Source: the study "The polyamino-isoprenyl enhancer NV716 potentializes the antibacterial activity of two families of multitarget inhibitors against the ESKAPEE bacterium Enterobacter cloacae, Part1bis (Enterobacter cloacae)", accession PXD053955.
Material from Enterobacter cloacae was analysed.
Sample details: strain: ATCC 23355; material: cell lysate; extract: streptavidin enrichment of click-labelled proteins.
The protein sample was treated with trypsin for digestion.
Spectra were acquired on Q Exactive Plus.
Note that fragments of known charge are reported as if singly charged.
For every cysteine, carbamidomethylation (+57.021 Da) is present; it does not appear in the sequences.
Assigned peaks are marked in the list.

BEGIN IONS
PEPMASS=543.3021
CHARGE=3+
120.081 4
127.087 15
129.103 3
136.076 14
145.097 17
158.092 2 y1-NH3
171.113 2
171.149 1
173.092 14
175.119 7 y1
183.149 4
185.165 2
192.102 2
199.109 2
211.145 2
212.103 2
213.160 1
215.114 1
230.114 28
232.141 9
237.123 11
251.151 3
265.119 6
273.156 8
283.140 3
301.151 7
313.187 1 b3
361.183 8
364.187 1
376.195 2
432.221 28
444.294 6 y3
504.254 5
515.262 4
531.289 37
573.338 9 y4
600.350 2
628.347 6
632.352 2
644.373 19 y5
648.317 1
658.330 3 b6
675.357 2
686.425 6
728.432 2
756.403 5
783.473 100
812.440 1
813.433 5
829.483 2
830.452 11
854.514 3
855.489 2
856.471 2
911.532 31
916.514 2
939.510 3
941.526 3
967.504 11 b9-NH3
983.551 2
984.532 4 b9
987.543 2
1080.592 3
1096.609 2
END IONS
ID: QAIPM[Oxidation]TLRGAEK[Formyl]LR
ID confidence: 40%
Precursor neutral mass: 1626.884 Da